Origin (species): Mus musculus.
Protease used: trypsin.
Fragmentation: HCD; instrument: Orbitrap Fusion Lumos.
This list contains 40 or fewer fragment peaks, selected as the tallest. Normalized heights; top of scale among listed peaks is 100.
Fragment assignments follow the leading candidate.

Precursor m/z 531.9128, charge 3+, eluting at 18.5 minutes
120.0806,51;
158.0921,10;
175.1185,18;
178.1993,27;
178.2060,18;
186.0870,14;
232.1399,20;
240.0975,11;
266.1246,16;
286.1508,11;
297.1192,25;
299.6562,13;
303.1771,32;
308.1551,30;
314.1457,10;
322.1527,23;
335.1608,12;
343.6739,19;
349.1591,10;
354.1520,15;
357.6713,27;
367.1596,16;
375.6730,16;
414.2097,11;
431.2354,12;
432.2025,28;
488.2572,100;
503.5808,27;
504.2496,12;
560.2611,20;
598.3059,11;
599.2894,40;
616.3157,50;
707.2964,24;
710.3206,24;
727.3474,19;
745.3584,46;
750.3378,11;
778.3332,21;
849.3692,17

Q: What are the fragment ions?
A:
ion	m/z
y1	175.12
y2	232.14
y3	303.18
y4	431.24
y5	488.26
y6	616.32
y7	745.36
b3	432.20
b4	560.26
b5	707.30
b5(2+)	354.15
b6	778.33
b7	849.37
y1-NH3	158.09
y3-NH3	286.15
y4-NH3	414.21
y6-NH3	599.29
y7-H2O	727.35
a6	750.34
internal QG	186.09
internal HQ	266.12
internal QGQ	314.15
Imm-F	120.08

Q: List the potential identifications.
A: FFHQM[Oxidation]AAEQGQAGR (almost certain, 99%)

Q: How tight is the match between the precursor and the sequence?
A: Error in ppm: +0.7 (calculated m/z 531.9124).

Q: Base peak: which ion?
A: Ion y5 is the peak at m/z 488.2572: the last 5 residues (GQAGR), charge 1+.